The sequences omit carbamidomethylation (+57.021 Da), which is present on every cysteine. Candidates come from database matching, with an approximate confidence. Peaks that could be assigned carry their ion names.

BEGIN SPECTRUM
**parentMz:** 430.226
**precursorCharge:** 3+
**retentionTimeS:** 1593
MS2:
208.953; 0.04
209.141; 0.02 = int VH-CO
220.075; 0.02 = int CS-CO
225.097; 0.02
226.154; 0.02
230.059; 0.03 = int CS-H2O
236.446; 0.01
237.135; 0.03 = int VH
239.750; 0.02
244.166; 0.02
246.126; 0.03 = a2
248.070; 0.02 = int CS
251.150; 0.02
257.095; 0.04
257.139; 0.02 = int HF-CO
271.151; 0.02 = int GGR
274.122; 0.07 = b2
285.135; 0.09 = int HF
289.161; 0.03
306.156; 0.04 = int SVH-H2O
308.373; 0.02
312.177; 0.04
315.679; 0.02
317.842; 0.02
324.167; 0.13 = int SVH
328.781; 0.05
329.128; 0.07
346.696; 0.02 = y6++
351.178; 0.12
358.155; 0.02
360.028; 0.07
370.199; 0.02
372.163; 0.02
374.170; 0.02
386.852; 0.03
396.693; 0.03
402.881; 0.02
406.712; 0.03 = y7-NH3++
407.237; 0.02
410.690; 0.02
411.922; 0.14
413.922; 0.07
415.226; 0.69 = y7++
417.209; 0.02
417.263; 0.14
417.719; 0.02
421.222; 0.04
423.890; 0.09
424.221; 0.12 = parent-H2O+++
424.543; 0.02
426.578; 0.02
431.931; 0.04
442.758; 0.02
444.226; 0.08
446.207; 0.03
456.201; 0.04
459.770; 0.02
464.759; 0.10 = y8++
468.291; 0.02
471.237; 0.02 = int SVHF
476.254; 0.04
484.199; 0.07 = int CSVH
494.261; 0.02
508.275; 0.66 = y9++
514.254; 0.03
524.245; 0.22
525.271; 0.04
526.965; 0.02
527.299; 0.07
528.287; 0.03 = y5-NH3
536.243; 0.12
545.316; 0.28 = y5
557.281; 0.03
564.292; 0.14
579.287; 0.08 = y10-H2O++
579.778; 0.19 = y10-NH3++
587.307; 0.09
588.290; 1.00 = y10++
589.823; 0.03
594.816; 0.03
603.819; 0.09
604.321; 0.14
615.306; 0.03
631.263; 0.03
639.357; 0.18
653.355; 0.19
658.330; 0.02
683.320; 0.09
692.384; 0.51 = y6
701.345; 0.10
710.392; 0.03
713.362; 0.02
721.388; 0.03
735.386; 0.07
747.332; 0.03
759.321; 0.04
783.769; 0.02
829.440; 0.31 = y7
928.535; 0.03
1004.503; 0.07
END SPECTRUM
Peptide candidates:
* LCSVHFQGGRK 0.99
PTMs: only the fixed ones | Elemental formula: C55H89N19O15S | Calculated mass: 1287.6506 Da | Bonds covered: 6 of 10 | Protein: THAP domain-containing protein 11 (THAP11, Q96EK4) | Position in protein: 60-70 | Organism: Homo sapiens | Measured neutral mass: 1287.656 Da | Residues whose order the peaks leave open: Q7-K11

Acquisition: The sample was prepared from Homo sapiens. Sample details: run type: fraction series; material: cell lysate tryptic digest; method: 2D SCX-RP UHPLC-MS/MS, long gradients; fraction: SCX 500 mM salt step. Protease for the digest: trypsin. Fragmentation method: HCD.